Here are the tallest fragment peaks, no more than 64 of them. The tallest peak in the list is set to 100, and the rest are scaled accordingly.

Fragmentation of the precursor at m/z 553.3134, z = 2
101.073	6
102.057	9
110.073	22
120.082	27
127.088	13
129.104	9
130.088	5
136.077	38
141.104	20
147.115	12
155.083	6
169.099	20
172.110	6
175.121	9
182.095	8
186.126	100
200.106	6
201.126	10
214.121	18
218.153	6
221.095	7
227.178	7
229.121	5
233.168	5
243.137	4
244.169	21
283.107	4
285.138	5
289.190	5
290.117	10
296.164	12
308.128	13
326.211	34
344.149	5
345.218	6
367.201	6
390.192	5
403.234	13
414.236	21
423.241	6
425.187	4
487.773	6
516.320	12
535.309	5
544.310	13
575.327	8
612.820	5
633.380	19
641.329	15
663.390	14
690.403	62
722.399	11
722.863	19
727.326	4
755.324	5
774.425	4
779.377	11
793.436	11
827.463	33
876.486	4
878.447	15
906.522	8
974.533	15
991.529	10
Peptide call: QALAFVMTPK
Assignment confidence: very high
Next best: none close
Monoisotopic mass: 1104.6002 Da | Mass error: +10.9 ppm | Cleavages seen: 7 of 9 | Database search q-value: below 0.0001 | Measured neutral mass: 1104.612 Da
Peak assignments:
  101.07 a1
  120.08 imm F
  129.10 y1-18
  130.09 y1-17
  147.12 y1
  172.11 a2
  182.10 b2-18
  200.11 b2
  244.17 y2
  296.16 b3-17
  345.22 y3
  367.20 b4-17
  544.31 p-18^2
  575.33 y5
  722.40 y6
  793.44 y7
  906.52 y8
Likely interfering peptide: LGEHNIDVLEGNEQFINAAK, 4+, precursor 553.54. Ions: y2 218.15, y3 289.19, y4 403.23, y5 516.32, y6 663.39, b7 779.38, b8 878.45, b9 991.53

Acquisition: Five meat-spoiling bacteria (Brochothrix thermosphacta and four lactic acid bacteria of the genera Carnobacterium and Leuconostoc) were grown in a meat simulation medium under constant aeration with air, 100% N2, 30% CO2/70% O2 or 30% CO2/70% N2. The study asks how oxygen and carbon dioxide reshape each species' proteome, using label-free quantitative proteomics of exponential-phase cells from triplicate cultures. Experimental condition: material: bacterial cells; medium: meat simulation medium; time: exponential growth phase. The protein sample was treated with trypsin for digestion. Instrument: Q Exactive HF-X, HCD.